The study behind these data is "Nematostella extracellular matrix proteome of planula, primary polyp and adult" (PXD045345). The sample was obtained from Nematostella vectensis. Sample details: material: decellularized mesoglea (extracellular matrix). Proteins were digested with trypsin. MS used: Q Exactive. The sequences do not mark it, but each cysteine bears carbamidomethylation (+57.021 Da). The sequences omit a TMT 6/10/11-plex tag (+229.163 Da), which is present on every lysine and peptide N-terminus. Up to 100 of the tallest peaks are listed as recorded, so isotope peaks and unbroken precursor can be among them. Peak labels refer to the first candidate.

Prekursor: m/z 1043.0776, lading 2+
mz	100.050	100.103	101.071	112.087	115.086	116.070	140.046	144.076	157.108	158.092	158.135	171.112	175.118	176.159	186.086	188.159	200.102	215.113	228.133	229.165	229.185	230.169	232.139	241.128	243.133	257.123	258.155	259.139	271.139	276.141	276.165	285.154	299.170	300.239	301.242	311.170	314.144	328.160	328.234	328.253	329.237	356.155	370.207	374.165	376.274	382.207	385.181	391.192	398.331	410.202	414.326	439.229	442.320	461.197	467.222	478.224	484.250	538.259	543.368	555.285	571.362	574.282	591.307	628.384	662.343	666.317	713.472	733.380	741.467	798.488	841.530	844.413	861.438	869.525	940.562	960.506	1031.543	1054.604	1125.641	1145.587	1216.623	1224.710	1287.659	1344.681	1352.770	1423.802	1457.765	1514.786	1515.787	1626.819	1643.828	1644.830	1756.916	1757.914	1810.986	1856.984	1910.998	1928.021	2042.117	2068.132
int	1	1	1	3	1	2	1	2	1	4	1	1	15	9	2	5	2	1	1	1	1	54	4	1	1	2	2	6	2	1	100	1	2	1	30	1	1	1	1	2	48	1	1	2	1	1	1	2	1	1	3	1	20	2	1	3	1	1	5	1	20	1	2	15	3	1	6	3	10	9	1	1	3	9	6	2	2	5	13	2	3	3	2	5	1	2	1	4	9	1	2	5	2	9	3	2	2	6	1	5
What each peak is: Imm-Q 101.07, Imm-R-NH3 112.09, y1-H2O+ 157.11, y1-NH3+ 158.09, internal GL 171.11, y1+ 175.12, internal AN 186.09, internal QA 200.10, internal VQ 228.13, intact tag 230.17, internal LE 243.13, internal AAN 257.12, y2-H2O+ 258.16, y2-NH3+ 259.14, internal QAA 271.14, y2+ 276.17, internal NAV 285.15, internal AVQ 299.17, a1+ 301.24, internal GAAN 314.14, internal AANA 328.16, b1+ 329.24, internal AVQA 370.21, y3-NH3+ 374.17, y3+ 391.19, a2+ 414.33, b2+ 442.32, y4-NH3+ 461.20, y4+ 478.22, a3+ 543.37, b3+ 571.36, y5-NH3+ 574.28, y5+ 591.31, b4+ 628.38, y6+ 662.34, a5+ 713.47, y7+ 733.38, b5+ 741.47, b6+ 798.49, a7+ 841.53, y8-NH3+ 844.41, y8+ 861.44, b7+ 869.53, b8+ 940.56, y9+ 960.51, y10+ 1031.54, b9+ 1054.60, b10+ 1125.64, y11+ 1145.59, y12+ 1216.62, b11+ 1224.71, y13+ 1287.66, y14+ 1344.68, b12+ 1352.77, b13+ 1423.80, y15+ 1457.77, y16+ 1514.79, y17+ 1643.83, y18+ 1756.92
Best candidate: VLEGLGAANAVQAALSDTR - 0.99
Theoretical neutral mass: 2084.1429 Da; Error: -1.1 ppm; Intensity explained: 84%; Backbone bonds with an ion: 18 of 18; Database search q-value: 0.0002; Protein: Tudor domain-containing protein (NEMVEDRAFT_v1g246510, A7SP53); Position in protein: 3164-3182; Organism: Nematostella vectensis; Precursor neutral mass: 2084.141 Da